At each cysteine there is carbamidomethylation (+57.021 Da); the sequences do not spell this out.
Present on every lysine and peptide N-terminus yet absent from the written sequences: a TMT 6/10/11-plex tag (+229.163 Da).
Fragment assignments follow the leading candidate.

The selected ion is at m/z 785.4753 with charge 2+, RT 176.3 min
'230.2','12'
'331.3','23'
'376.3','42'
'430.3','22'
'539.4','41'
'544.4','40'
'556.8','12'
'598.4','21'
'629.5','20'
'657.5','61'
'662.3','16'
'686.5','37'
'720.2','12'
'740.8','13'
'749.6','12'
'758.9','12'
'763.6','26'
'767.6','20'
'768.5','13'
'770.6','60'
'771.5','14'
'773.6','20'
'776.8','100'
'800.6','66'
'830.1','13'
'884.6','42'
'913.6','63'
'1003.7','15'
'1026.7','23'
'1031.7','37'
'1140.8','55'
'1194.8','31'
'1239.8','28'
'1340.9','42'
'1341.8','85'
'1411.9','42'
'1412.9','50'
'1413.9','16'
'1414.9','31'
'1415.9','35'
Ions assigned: 376.3 (y1 +K) | 539.4 (y2 +Y) | 686.5 (y3 +F) | 800.6 (y4 +N) | 913.6 (y5 +L) | 1026.7 (y6 +L) | 1140.8 (y7 +N) | 1239.8 (y8 +V) | 331.3 (b1 +T) | 430.3 (b2 +V) | 544.4 (b3 +N) | 657.5 (b4 +L) | 770.6 (b5 +L) | 884.6 (b6 +N) | 1031.7 (b7 +F) | 1194.8 (b8 +Y) | 629.5 (a4) | 1003.7 (a7) | 776.8 (precursor-18^2) | 771.5 (b5+i)
Sequences that fit: {"TVNLLNFYK": "near certain, 99%"}
Mods: only the fixed ones; Formula: C69[13C]8H122N14[15N]2O18; Mass error: +1.8 ppm; Matched intensity: 62%; Backbone bonds with an ion: 8 of 8; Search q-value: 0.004; Species: Homo sapiens; Neutral mass: 1568.936 Da; Termini: one end was not made by the enzyme

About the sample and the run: Species sampled: Homo sapiens. The sample: run type: fraction series; strain: Jurkat; material: cells; health: T-cell acute lymphoblastic leukemia cell line; time: 4 hours; tmt channels: vehicle (DMSO) x3, ALV1 1 µM, ALV2 1 µM; fraction: 16. The protein sample was treated with trypsin for digestion. Run on Orbitrap Fusion Lumos, fragmented with CID. Expect fragment mass errors of up to 0.5 m/z.